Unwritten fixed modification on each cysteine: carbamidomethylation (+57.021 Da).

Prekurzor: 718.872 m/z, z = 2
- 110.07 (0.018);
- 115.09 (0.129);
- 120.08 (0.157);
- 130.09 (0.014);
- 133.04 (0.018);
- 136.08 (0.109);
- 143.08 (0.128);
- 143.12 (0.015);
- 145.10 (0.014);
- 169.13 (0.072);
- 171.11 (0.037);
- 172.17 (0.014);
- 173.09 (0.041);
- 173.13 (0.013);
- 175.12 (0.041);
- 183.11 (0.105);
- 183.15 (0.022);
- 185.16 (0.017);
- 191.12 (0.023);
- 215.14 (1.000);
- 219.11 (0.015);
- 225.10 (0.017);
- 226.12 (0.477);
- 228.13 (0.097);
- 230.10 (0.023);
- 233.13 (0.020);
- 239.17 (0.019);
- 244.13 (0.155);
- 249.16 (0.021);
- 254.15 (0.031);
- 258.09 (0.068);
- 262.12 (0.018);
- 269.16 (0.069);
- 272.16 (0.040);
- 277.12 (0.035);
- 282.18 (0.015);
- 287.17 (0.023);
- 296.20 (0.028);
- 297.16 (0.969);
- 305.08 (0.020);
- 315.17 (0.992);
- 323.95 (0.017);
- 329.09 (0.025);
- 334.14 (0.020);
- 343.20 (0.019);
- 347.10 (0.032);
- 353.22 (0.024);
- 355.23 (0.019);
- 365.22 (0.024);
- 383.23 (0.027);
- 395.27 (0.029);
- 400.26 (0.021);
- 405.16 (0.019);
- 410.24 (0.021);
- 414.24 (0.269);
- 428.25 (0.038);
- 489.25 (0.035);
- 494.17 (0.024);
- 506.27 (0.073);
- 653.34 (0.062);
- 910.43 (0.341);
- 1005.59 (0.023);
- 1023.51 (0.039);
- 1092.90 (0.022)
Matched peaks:
* 115.09 = a(1)
* 120.08 = F immonium
* 133.04 = C(cam) immonium
* 136.08 = Y immonium
* 143.08 = b(1)
* 143.12 = int AV-CO
* 145.10 = int TA-CO
* 171.11 = int AV
* 173.09 = int TA
* 175.12 = y(1)
* 226.12 = b(2)-H2O
* 230.10 = int PC-CO
* 244.13 = b(2)
* 254.15 = int TAV-H2O
* 258.09 = int PC
* 272.16 = int TAV
* 287.17 = a(3)
* 297.16 = b(3)-H2O
* 315.17 = b(3)
* 405.16 = int PCF
* 414.24 = b(4)
* 489.25 = y(4)-NH3
* 506.27 = y(4)
* 653.34 = y(5)
* 910.43 = y(7)
* 1023.51 = y(8)
Best hit: (carb)-VTAVIPCFPYAR (0.90)
Modified residues: carbamylation on the N-terminus
Formula: C66H101N17O17S
Share of listed intensity explained: 68%
Bond coverage: 8 of 11
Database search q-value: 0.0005

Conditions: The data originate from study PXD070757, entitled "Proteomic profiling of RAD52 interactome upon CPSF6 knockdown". The sample was prepared from Homo sapiens. Experimental condition: strain: HEK293T; material: cells; treatment: RAD52-FLAG bait; extract: anti-FLAG immunoprecipitation. The protease used was trypsin. Data were collected with HCD fragmentation on Q Exactive.